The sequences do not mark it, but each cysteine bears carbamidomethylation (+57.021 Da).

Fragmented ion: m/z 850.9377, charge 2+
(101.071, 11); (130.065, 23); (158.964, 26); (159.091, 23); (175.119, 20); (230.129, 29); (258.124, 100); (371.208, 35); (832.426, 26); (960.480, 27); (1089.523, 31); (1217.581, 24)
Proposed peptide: WALLQEQSQNTGVAR
Posterior probability: 99%
Competing matches: none close
Molecular formula: C73H117N23O24 | Theoretical neutral mass: 1699.8642 Da | Explained intensity: 87% | Protein match: Keratin 79 (Krt79, A0A0G2JW69) | Precursor neutral mass: 1699.861 Da
Labelled peaks: y1 (175.119) | y8 (832.426) | y9 (960.480) | y10 (1089.523) | y11 (1217.581) | b2 (258.124) | b3 (371.208) | a2 (230.129) | imm(Q) (101.071) | imm(W) (159.091)

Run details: The sample originates from Rattus norvegicus. Digest: trypsin.